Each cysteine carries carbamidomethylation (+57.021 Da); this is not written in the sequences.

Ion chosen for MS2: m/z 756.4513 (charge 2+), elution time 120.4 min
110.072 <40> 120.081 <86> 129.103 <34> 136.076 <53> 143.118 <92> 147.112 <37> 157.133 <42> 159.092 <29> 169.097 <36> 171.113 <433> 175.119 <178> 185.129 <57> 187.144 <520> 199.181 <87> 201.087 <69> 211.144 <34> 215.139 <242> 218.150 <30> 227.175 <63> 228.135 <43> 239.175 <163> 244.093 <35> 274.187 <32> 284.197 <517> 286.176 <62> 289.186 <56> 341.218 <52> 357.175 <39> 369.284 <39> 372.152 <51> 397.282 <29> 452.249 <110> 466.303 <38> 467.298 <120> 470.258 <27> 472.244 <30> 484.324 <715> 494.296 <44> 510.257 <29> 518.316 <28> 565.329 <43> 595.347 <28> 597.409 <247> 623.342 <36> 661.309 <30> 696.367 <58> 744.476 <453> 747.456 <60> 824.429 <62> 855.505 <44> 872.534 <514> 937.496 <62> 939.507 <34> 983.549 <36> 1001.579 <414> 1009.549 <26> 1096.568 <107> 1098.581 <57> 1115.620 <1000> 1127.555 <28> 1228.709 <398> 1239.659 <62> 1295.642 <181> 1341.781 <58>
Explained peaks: 175.119 (y1 +R); 274.187 (y2 +V); 484.324 (y4 +PL); 597.409 (y5 +L); 744.476 (y6 +F); 872.534 (y7 +Q); 1001.579 (y8 +E); 1115.620 (y9 +N); 1228.709 (y10 +L); 1341.781 (y11 +L); 171.113 (b2 +VA); 284.197 (b3 +L); 397.282 (b4 +L); 467.298 (y4-NH3); 855.505 (y7-NH3); 494.296 (b5-NH3); 623.342 (b6-NH3); 143.118 (a2); 369.284 (a4); 157.133 (int AL-CO); 185.129 (int AL); 199.181 (int LL-CO); 211.144 (int LP); 227.175 (int LL); 228.135 (int LN); 244.093 (int NE); 341.218 (int LLN); 357.175 (int LNE); 372.152 (int NEQ); 470.258 (int LLNE); 120.081 (F immonium)
Ranking: {"VALLNEQFLPLVR": 0.99}
Modified residues: none
Precursor mass error: +0.6 ppm
Share of listed intensity explained: 71%
Backbone bonds with an ion: 10 of 12
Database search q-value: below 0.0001
Protein: HEAT repeat-containing protein 1 (Heatr1, M0R3U0)
Organism: Rattus norvegicus
Order taken from the database: V1-A2, P10-L11

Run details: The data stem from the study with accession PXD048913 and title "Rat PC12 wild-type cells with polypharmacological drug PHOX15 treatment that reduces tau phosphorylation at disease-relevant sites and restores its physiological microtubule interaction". Species sampled: Rattus norvegicus. Cleaved with trypsin. Acquisition was done on Q Exactive.